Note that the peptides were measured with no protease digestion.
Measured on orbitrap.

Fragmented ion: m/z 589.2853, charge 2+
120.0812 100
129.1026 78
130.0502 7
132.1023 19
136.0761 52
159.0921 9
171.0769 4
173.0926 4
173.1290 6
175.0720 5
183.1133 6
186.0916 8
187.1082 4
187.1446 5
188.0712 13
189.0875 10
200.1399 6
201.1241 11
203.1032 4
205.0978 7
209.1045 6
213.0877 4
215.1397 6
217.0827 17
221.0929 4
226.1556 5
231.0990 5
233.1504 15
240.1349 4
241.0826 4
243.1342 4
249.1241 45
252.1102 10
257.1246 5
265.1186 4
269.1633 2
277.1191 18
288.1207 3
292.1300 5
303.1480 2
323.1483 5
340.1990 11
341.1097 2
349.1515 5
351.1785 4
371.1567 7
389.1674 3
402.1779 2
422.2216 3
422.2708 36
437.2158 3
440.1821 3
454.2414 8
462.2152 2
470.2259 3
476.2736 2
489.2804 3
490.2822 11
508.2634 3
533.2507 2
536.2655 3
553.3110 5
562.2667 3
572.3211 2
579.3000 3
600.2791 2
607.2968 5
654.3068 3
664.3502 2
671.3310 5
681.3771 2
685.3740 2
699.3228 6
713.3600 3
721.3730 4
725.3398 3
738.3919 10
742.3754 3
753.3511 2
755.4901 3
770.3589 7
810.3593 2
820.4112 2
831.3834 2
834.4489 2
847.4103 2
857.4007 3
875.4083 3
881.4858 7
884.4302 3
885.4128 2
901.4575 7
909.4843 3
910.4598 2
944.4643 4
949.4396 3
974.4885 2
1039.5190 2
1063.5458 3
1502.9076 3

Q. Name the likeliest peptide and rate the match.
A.
1. FEYGQVNHAL - 99%

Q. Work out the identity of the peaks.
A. y(1) (132.1023); y(3) (340.1990); y(4) (454.2414); y(5) (553.3110); y(7) (738.3919); y(8) (901.4575); b(2) (277.1191); b(3) (440.1821); y(4)-NH3 (437.2158); y(6)-NH3 (664.3502); y(8)-NH3 (884.4302); a(2) (249.1241); int(NHA) (323.1483); int(YGQ) (349.1515); int(VNH) (351.1785); immonium F (120.0812); immonium Y (136.0761)

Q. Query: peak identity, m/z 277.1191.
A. At m/z 277.1191 the ion is b(2), which denotes the first 2 residues (FE), charge 1+.